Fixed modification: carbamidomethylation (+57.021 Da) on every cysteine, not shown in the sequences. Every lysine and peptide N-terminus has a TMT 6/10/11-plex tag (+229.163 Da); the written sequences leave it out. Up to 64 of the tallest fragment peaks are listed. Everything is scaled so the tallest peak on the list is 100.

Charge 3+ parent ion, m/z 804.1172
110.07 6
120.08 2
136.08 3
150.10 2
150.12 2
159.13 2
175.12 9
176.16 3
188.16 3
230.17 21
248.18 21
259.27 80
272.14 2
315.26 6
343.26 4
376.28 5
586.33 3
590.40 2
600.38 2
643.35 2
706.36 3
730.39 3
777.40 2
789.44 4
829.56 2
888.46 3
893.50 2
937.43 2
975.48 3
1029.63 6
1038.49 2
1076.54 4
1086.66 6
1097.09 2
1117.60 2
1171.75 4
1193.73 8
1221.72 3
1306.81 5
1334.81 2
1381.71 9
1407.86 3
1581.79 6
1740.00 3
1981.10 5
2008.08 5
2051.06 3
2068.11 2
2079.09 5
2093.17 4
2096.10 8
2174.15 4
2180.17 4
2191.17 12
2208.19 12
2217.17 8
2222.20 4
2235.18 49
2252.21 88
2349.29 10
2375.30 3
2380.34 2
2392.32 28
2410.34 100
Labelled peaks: no assignments
Peptide: none found

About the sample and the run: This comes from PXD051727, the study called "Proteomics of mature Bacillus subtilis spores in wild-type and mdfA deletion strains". The sample under study is from Bacillus subtilis PY79. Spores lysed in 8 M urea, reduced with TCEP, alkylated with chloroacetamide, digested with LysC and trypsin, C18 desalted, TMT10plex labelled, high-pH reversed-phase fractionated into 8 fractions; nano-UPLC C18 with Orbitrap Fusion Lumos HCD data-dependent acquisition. The sample: strain: PY79; material: mature spores; extract: high pH reversed-phase peptide fraction; fraction: 6. Digestion: trypsin.